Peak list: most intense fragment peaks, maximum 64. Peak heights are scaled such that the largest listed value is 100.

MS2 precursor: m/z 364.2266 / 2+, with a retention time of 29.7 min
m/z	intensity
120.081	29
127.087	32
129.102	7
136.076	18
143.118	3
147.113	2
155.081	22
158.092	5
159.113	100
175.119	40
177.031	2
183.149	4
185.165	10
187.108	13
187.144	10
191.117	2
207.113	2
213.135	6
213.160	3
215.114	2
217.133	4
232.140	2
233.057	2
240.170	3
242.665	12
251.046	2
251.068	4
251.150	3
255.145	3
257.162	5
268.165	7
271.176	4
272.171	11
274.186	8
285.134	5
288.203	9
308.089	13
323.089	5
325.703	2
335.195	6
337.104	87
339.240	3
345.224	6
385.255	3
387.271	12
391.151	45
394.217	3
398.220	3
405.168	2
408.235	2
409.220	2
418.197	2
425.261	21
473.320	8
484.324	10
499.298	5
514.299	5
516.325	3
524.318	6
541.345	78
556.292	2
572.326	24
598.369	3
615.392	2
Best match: SVGPIVR - secure
Theoretical neutral mass: 726.4388 Da
Bond coverage: 5 of 6
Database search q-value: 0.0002
Peak labels:
y1-NH3: 158.092
a2: 159.113
y1: 175.119
b2: 187.108
y4 2+: 242.665
y2-NH3: 257.162
internal-GPI: 268.165
y5 2+: 271.176
y2: 274.186
y3: 387.271
y4: 484.324
y5-NH3: 524.318
y5: 541.345

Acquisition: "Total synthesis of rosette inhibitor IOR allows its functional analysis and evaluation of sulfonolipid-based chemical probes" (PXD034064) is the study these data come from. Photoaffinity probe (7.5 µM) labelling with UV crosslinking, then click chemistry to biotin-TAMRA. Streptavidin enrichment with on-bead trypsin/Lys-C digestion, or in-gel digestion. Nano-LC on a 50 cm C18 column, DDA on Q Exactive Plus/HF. Protease used: trypsin.